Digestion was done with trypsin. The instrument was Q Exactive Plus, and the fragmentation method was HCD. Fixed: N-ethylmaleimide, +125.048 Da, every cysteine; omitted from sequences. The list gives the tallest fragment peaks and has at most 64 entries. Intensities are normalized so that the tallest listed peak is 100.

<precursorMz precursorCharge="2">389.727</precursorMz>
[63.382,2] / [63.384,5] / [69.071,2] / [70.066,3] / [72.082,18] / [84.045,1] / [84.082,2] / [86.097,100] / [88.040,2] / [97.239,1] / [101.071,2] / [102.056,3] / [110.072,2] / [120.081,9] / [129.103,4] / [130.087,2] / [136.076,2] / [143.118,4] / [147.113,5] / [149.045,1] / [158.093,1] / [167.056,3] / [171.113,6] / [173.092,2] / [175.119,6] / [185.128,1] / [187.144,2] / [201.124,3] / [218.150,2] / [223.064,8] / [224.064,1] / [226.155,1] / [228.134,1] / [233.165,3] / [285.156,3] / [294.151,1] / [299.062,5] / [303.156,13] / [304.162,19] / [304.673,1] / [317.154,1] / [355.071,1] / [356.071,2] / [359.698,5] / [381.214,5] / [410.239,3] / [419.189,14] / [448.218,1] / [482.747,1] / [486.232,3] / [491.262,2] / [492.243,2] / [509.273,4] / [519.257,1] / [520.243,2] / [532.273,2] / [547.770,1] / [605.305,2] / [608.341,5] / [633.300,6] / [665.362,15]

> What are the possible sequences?
LGVQYAK
Confidence: 99%

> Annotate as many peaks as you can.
{"L/I immonium": 86.10, "V immonium": 72.08, "y6": 665.36, "b2": 171.11, "y5": 608.34, "y3": 381.21, "y1": 147.11, "y4": 509.27, "a2": 143.12, "y1-H2O": 129.10, "y2-NH3": 201.12, "int. GVQ": 285.16, "K-NH3 immonium": 84.08, "y2": 218.15, "y4-NH3": 492.24, "Y immonium": 136.08, "y4-H2O": 491.26, "y1-NH3": 130.09, "Q immonium": 101.07, "Q-NH3 immonium": 84.05, "int. VQ": 228.13, "int. GVQY": 448.22, "y5++": 304.67}